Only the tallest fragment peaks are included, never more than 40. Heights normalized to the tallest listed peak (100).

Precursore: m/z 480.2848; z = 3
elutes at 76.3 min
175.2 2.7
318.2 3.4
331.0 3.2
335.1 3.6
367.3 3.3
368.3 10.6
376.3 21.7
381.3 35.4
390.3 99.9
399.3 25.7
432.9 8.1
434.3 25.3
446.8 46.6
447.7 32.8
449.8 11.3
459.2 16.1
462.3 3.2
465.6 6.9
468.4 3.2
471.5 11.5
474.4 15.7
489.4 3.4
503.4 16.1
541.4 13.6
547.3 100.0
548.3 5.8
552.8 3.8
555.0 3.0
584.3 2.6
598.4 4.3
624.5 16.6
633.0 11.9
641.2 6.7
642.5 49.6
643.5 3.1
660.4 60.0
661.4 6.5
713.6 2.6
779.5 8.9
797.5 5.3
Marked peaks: y1 +R at 175.2; y2 +C[Carbamidomethyl] at 335.1; y3 +V at 434.3; y4 +L at 547.3; y5 +I at 660.4; y5²⁺ at 331.0; y6 +H at 797.5; y6²⁺ at 399.3; y7²⁺ +T at 449.8; y9²⁺ +PI at 555.0; b3 +[TMT6plex]-TPI at 541.4; b4 +T at 642.5; b5 +H at 779.5; b5²⁺ at 390.3; b6²⁺ +I at 446.8; b7²⁺ +L at 503.4; b8²⁺ +V at 552.8; b9²⁺ +C[Carbamidomethyl] at 633.0; y2-NH3 at 318.2; b4-H2O at 624.5; b5-H2O²⁺ at 381.3; p-H2O³⁺ at 474.4; y4 M+1 at 548.3; b4 M+1 at 643.5; y5 M+1 at 661.4
Likeliest peptide: [TMT6plex]-TPITHILVC[Carbamidomethyl]R
Match probability: 99%
Chemical formula: C61[13C]4H112N17[15N]O16S
Calculated monoisotopic mass: 1437.8329 Da
Explained intensity: 81%
Taxon: Homo sapiens
Precursor neutral mass: 1437.833 Da
Residues the ladder does not order: P2-I3

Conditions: Taxon: Homo sapiens. The sample: run type: fraction series; strain: Jurkat; material: cells; health: T-cell acute lymphoblastic leukemia cell line; time: 4 hours; tmt channels: vehicle (DMSO) x3, ALV1 1 µM, ALV2 1 µM; fraction: 14. Cleaved with trypsin. The measurements used Orbitrap Fusion Lumos as the mass spectrometer and CID for fragmentation. Expect fragment mass errors of up to 0.5 m/z.